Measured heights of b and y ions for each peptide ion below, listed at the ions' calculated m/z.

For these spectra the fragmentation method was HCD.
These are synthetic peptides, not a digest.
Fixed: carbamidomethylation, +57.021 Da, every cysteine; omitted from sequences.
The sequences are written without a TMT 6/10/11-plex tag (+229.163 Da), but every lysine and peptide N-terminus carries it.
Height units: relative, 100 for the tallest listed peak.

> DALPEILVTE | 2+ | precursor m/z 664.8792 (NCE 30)
148.0604=9 "y1"
249.1081=72 "y2"
348.1765=10 "y3"
416.2343=4 "b2"
529.3184=35 "b3"
755.4137=77 "b5"
868.4977=100 "b6"
981.5818=57 "b7"
1080.6503=30 "b8"

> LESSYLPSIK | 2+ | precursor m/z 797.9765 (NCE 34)
343.2543=21 "b1"
376.2757=38 "y1"
472.2969=25 "b2"
489.3598=11 "y2"
559.3289=10 "b3"
576.3918=6 "y3"
646.3609=20 "b4"
673.4446=100 "y4"
786.5287=19 "y5"
809.4243=45 "b5"
922.5083=58 "b6"
949.5920=7 "y6"
1019.5611=2 "b7"
1036.6240=7 "y7"
1106.5931=6 "b8"
1123.6560=10 "y8"
1219.6771=5 "b9"
1252.6986=9 "y9"

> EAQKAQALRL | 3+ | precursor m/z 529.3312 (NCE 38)
132.1019=11 "y1"
288.2030=8 "y2"
359.2128=28 "b1"
401.2871=4 "y3"
430.2499=13 "b2"
458.2868=51 "b4++"
493.8054=49 "b5++"
514.8425=8 "y7++"
557.8347=100 "b6++"
578.8718=11 "y8++"
593.3532=90 "b7++"
600.3828=7 "y5"
614.3904=35 "y9++"
649.8953=38 "b8++"
671.4199=10 "y6"

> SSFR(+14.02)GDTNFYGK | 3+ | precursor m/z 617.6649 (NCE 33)
298.6839=3 "y3++"
317.2022=6 "b1"
361.2133=6 "b4++"
376.2757=15 "y1"
389.7241=2 "b5++"
404.2343=7 "b2"
433.2972=92 "y2"
447.2375=100 "b6++"
497.7614=5 "b7++"
551.3027=11 "b3"
554.7828=13 "b8++"
596.3605=66 "y3"
628.3171=16 "b9++"
709.8488=6 "b10++"
724.3802=2 "y10++"
738.3595=5 "b11++"
743.4290=15 "y4"
767.8962=3 "y11++"
893.4678=4 "b6"
958.5195=19 "y6"
1108.5585=2 "b8"
1130.5680=3 "y8"